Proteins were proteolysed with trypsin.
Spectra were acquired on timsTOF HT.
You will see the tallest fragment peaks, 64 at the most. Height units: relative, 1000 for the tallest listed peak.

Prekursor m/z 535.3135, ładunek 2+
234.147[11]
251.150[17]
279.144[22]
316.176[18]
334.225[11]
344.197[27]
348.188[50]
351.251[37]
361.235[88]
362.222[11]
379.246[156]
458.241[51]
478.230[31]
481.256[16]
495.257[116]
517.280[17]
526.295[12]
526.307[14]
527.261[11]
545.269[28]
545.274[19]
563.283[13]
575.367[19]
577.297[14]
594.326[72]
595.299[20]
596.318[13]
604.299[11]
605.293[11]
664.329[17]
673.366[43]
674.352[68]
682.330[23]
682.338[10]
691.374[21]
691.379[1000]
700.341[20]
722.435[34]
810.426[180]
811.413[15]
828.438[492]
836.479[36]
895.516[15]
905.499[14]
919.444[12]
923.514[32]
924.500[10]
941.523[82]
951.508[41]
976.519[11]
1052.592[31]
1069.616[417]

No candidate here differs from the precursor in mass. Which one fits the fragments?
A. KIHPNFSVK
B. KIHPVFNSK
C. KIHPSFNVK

B, sequence KIHPVFNSK. Counting the matched b and y ions gives 6 for A, 12 for B and 6 for C.

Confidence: 0.99
Annotated peaks: 691.379 = y6+; 828.438 = y7+; 1069.616 = precursor+; 810.426 = y7-H2O+; 379.246 = b3+; 495.257 = y4+; 361.235 = b3-H2O+; 941.523 = y8+; 594.326 = y5+; 674.352 = y6-NH3+; 458.241 = int PVFN; 348.188 = y3+; 673.366 = y6-H2O+; 351.251 = a3+; 836.479 = b7+; 722.435 = b6+; 923.514 = b8+; 478.230 = y4-NH3+; 344.197 = int PVF; 545.274 = int PVFNS; 575.367 = b5+; 251.150 = int IH; 481.256 = int HPVF; 811.413 = y7-NH3+; 895.516 = a8+; 526.307 = precursor-H2O++; 577.297 = y5-NH3+; 905.499 = b8-H2O+; 362.222 = b3-NH3+; 234.147 = y2+; 924.500 = y8-NH3+